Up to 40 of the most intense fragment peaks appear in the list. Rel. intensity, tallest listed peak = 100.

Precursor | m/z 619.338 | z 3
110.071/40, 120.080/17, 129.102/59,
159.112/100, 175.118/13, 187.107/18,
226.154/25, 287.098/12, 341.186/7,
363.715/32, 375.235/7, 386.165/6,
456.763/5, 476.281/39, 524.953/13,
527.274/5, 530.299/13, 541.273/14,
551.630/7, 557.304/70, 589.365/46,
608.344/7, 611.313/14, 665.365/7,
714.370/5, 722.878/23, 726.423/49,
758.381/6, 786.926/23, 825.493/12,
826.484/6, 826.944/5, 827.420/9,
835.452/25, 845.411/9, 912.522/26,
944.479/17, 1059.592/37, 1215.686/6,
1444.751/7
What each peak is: {"175.118": "y1+", "375.235": "y3+", "476.281": "y4+", "589.365": "y5+", "726.423": "y6+", "363.715": "y6++", "825.493": "y7+", "912.522": "y8+", "456.763": "y8++", "1059.592": "y9+", "530.299": "y9++", "1215.686": "y11+", "608.344": "y11++", "665.365": "y12++", "1444.751": "y13+", "722.878": "y13++", "786.926": "y14++", "524.953": "y14+++", "835.452": "y15++", "557.304": "y15+++", "187.107": "b2+", "944.479": "b9+", "714.370": "y13-NH3++", "826.944": "y15-NH3++", "159.112": "a2+", "226.154": "int. PK", "287.098": "int. DNG", "386.165": "int. DNGV", "611.313": "int. PKDNGV", "110.071": "immonium H", "120.080": "immonium F"}
Likeliest peptide: SVPKDNGVFSVHITSLR
Confidence in the match: 0.99
Not ruled out: none
Modified residues: none; Residues whose order the peaks leave open: S1-V2, G7-V8, S15-L16

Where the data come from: Peptides were produced with trypsin as the protease. Note that the instrument was Orbitrap Exploris 480.